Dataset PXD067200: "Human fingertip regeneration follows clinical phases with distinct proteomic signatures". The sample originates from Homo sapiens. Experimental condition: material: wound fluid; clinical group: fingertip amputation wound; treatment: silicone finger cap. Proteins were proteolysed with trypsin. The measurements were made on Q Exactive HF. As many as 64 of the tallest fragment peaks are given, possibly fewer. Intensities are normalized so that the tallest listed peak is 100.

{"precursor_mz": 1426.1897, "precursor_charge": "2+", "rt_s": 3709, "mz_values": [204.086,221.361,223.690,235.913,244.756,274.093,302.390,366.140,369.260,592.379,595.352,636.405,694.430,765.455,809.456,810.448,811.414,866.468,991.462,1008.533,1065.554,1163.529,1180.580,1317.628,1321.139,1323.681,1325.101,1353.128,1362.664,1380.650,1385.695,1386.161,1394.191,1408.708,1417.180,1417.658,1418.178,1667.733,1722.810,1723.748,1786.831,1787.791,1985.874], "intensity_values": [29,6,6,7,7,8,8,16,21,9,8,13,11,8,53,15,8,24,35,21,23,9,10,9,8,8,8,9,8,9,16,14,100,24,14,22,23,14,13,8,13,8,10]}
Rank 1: LVRPEVDVM[Oxidation]C[Carbamidomethyl]TAFHDNE[Carbamidomethyl]ETFLKK (20%); alternatively LVRPEVDVM[Oxidation]C[Carbamidomethyl]TAFHD[Carbamidomethyl]NEETFLKK (5%); alternatively LVRPEVDVM[Oxidation]C[Carbamidomethyl]TAFHDNEETFLK[Carbamidomethyl]K (5%)
The peaks do not settle the modification site.
Fragment assignments for the first candidate: 636.405 is y5 | 765.455 is y6 | 1065.554 is y8 | 1180.580 is y9 | 1317.628 is y10 | 369.260 is b3 | 595.352 is b5 | 694.430 is b6 | 809.456 is b7 | 1786.831 is b15 | 1353.128 is b22^2 | 1722.810 is b15-CH4SO | 1394.191 is p-CH4SO^2 | 1417.180 is p-H2O^2 | 1417.658 is p-NH3^2